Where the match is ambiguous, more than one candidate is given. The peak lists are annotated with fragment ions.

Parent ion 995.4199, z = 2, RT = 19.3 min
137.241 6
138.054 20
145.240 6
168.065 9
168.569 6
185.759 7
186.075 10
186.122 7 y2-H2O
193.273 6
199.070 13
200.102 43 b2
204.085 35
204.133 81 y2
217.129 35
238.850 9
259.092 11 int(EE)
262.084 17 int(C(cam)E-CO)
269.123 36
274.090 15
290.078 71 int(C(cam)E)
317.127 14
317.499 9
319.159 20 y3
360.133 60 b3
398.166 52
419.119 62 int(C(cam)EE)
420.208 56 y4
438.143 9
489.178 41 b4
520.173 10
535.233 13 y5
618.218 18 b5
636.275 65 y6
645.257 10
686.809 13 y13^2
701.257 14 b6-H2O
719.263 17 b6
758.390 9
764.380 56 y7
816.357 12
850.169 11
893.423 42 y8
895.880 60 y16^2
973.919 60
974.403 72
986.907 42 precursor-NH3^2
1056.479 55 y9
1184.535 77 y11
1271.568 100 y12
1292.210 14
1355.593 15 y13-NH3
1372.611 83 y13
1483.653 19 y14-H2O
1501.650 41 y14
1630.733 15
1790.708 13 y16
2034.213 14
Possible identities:
1) (carb)-GVC(cam)EETSGAYEKTDTDGK (90%)
Molecular formula: C79H124N22O36S | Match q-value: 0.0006 | Protein match: Protein AMBP (AMBP, P02760) | Location: 89-106 | Species: Homo sapiens | Precursor neutral mass: 1988.825 Da

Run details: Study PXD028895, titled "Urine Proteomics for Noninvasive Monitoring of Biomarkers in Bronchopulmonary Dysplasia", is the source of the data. organism=Homo sapiens. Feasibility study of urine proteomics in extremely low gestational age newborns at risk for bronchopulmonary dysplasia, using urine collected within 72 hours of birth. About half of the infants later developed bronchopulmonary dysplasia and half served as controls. Recorded for this sample: material: urine; time: within 72 hours of birth; extract: MStern Blotting tryptic digest. Proteolysis: trypsin. The spectra come from Q Exactive, and fragmentation was by HCD.